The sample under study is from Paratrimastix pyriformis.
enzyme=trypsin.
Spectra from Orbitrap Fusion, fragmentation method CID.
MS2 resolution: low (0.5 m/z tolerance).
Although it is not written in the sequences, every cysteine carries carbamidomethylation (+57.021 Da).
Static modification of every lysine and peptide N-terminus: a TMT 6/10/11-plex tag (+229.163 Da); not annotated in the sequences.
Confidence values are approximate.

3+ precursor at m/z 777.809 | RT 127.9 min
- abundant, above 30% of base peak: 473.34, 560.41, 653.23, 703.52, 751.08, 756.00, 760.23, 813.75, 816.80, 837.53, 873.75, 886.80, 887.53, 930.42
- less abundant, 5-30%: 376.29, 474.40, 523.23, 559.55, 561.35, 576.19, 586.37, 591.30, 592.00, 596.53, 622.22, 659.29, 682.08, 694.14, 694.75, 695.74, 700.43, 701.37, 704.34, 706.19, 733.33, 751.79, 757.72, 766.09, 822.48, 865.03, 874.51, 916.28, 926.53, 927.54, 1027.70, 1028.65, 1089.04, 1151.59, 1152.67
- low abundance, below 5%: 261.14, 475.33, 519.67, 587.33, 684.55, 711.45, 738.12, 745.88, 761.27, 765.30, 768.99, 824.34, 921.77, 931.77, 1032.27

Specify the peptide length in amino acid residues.
Residues: 14.

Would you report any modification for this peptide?
None to report.

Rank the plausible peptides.
* KCPFEAITIINLPK, confident, 99%

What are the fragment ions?
376.29 is y1, 473.34 is y2, 474.40 is y2 M+1, 559.55 is a1, 586.37 is y3, 596.53 is b6++, 653.23 is b7++, 700.43 is y4, 701.37 is y4 M+1, 703.52 is b8++, 751.08 is b9-H2O++, 760.23 is b9++, 813.75 is y5, 816.80 is b10++, 873.75 is b11++, 926.53 is y6, 930.42 is b12++, 1027.70 is y7, 1028.65 is y7 M+1

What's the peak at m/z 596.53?
The peak at m/z 596.53 comes from b6++, that is, the first 6 residues (KCPFEA), charge 2+.

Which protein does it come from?
ATP-binding cassette sub-family E member 1 (PAPYR_11696, A0ABQ8U5P2), residues 81 to 94.

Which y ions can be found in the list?
y1, y2, y3, y4, y5, y6 and y7.